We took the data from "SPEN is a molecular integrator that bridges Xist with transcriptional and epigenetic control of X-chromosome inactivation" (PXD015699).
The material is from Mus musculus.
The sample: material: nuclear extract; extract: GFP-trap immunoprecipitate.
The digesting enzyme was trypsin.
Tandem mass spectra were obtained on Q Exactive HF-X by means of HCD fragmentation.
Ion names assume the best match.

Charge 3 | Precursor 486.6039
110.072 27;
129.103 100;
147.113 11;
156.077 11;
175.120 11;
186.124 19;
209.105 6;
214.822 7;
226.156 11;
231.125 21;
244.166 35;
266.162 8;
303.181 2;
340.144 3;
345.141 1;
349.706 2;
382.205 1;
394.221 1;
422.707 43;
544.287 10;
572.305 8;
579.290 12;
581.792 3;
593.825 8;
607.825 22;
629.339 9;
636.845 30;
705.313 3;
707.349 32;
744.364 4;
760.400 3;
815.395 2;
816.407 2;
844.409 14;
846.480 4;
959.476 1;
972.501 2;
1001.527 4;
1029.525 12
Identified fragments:
* 147.113 = y1
* 244.166 = y2
* 760.400 = y8
* 544.287 = y11^2+
* 636.845 = y13^2+
* 186.124 = b2
* 349.706 = b7^2+
* 572.305 = b12^2+
* 607.825 = b13^2+
* 129.103 = y1-H2O
* 226.156 = y2-H2O
Candidates, best first:
1) GKGKGNRPGYAGAPK (confidence 90%)
Modifications: none
Precursor mass error: -0.0 ppm
Share of listed intensity explained: 49%
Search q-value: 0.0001
Species: Mus musculus
Order not shown by the fragments: G1-K2, G3-K4, G5-R7, P8-G12
Probable second peptide in the scan: KHQEFAGR, charge 2, m/z 486.75; its peaks: y1 175.120, b2 266.162, y3 303.181, b3 394.221, y5 579.290, y6 707.349, y7 844.409